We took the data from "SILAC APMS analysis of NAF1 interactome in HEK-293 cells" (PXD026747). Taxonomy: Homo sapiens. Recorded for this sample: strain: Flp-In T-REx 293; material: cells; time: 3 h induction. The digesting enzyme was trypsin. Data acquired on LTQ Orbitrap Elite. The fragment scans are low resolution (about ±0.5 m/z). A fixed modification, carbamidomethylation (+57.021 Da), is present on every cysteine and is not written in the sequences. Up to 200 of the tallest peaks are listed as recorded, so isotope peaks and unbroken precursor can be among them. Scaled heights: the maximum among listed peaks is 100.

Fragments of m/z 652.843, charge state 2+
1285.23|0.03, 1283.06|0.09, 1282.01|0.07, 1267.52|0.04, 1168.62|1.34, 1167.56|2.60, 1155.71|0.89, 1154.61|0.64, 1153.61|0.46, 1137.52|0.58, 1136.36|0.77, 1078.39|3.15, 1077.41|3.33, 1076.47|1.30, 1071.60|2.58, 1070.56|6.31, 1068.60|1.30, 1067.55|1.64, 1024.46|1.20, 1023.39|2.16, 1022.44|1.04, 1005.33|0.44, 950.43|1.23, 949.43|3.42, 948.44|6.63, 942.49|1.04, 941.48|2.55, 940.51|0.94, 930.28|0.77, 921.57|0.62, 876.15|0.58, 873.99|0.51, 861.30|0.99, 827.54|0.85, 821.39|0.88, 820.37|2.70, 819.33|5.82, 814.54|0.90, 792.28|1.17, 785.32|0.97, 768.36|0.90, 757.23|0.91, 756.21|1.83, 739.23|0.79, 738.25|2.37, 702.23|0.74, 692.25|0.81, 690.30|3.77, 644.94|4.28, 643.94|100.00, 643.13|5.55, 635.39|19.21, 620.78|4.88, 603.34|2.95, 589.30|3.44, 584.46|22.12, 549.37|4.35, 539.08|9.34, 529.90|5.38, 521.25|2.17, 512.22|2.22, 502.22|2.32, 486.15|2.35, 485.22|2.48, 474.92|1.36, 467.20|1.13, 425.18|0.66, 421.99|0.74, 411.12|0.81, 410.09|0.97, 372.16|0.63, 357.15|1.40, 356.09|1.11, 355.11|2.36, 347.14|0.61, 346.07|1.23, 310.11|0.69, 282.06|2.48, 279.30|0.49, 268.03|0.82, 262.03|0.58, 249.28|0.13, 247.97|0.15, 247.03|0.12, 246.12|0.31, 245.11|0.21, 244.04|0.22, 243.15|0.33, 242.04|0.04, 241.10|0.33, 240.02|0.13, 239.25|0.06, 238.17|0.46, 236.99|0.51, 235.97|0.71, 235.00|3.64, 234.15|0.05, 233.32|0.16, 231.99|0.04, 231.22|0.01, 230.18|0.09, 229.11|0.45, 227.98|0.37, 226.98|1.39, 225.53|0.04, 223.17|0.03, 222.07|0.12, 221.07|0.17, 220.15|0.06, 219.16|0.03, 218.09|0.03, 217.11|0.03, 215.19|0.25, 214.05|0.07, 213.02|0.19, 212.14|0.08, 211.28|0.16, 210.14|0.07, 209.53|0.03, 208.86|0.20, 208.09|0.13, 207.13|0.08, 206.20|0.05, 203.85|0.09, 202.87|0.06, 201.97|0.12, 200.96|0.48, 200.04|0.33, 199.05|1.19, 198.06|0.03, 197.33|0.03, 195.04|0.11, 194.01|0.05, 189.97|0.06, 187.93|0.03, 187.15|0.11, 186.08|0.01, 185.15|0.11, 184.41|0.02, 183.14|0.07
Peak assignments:
- y5, 549.37
- y8 +NYD, 941.48
- y9 +E, 1070.56
- y10 +P, 1167.56
- y10++, 584.46
- b2 +HP, 235.00
- b9++, 521.25
- b6-H2O, 738.25
- b9-H2O, 1023.39
- precursor-H2O++, 643.94
- y8 isotope, 942.49
- b9-H2O isotope, 1024.46
- y9 isotope, 1071.60
- y10 isotope, 1168.62
Peptide call: HPENYDLATLK(+4)
Certainty: 0.99
Mods: a SILAC label on K11 | Chemical formula: C58H85[2H]4N15O19 | Share of listed intensity explained: 51% | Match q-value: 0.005 | Order taken from the database: N4-D6, L7-T9, L10-K11